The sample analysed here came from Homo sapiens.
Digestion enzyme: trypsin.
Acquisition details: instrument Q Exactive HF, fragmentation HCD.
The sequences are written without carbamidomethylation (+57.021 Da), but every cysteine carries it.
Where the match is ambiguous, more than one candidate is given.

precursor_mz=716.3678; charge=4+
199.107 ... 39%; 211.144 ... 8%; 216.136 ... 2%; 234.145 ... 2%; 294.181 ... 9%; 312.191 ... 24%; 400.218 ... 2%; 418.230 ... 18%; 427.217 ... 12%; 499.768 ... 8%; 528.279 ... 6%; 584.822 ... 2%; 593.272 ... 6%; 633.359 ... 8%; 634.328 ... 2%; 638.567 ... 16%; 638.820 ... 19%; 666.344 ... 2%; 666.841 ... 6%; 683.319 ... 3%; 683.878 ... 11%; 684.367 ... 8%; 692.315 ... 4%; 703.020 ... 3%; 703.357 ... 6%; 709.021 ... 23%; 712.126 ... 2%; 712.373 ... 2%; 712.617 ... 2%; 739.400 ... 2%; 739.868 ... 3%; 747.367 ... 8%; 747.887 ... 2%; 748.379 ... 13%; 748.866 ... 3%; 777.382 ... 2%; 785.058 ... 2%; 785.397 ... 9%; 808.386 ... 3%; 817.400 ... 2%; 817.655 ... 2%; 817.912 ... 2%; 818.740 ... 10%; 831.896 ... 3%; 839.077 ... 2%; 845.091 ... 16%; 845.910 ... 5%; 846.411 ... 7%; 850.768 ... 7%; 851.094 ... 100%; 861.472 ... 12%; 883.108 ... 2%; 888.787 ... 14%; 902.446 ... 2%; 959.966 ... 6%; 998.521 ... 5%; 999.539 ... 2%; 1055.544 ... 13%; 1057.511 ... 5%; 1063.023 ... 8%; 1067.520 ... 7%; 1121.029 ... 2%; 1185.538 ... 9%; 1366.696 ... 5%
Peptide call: TPLPTLN[+0.9840]ERDTEQPTLGHLDSKPSSK
Posterior probability: 90%
Elemental formula: C122H200N34O45 | Precursor mass error: +0.5 ppm | Matched intensity: 74% | Cleavages seen: 16 of 25 | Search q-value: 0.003 | Species: Homo sapiens | Observed mass: 2861.442 Da | Residues the ladder does not order: T1-P2, E8-E12, P14-T15, S21-K22, P23-S24, S25-K26
Assigned peaks: 199.107 is b(2); 211.144 is int PL; 216.136 is y(2)-H2O; 234.145 is y(2); 294.181 is b(3)-H2O; 312.191 is b(3); 400.218 is y(4)-H2O; 418.230 is y(4); 427.217 is int PTLN[+0.9840]; 499.768 is y(9) 2+; 528.279 is y(10) 2+; 584.822 is y(11) 2+; 633.359 is y(6); 638.567 is y(23) 4+; 638.820 is y(23) 4+ iso1; 666.841 is y(24) 4+; 683.878 is y(13) 2+; 709.021 is y(19) 3+; 739.868 is b(13)-H2O 2+; 747.367 is y(20) 3+; 747.887 is y(14) 2+; 748.379 is y(7); 748.866 is b(13) 2+; 785.058 is y(21) 3+; 818.740 is y(22) 3+; 851.094 is y(23) 3+; 861.472 is y(8); 888.787 is y(24) 3+; 998.521 is y(9); 1055.544 is y(10); 1063.023 is y(19) 2+